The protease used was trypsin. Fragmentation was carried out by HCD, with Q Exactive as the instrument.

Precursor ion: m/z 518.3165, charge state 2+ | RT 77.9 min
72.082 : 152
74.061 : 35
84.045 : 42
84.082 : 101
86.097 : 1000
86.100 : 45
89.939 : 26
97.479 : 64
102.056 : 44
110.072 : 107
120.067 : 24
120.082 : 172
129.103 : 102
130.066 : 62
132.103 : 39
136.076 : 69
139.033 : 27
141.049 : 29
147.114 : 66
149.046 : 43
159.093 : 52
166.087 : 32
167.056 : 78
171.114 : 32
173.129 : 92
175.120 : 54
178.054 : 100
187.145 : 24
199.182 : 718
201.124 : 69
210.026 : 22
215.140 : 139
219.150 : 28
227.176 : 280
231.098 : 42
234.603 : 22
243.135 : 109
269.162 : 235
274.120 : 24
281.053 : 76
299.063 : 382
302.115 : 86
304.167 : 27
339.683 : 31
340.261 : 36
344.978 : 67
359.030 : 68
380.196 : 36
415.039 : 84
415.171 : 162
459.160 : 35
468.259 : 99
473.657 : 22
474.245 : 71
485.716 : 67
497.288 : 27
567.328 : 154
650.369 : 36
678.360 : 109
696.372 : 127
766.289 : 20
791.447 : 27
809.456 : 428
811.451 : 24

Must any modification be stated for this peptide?
No modification to report.

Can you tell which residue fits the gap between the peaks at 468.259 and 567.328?
The spacing comes out at 99.069. That corresponds to valine (V), residue mass 99.068.

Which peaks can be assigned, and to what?
132.103 → y1 +L
269.162 → y2 +H
468.259 → y4 +AQ
567.328 → y5 +V
696.372 → y6 +E
809.456 → y7 +L
227.176 → b2 +LI
340.261 → b3 +L
380.196 → y3-NH3
678.360 → y6-H2O
339.683 → y6-H2O 2+
791.447 → y7-H2O
199.182 → a2
171.114 → internal VA
215.140 → internal LE-CO
243.135 → internal LE
72.082 → immonium V
84.045 → immonium E-H2O
86.097 → immonium L/I
102.056 → immonium E
110.072 → immonium H

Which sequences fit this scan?
LILEVAQHL
Assignment confidence: very strong, 99%

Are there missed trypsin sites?
Count: 0.

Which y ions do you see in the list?
y1, y2, y4, y5, y6 and y7.

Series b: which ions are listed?
b2 and b3.

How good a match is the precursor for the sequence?
Compared with the calculated m/z (518.3135), the error amounts to +5.8 ppm.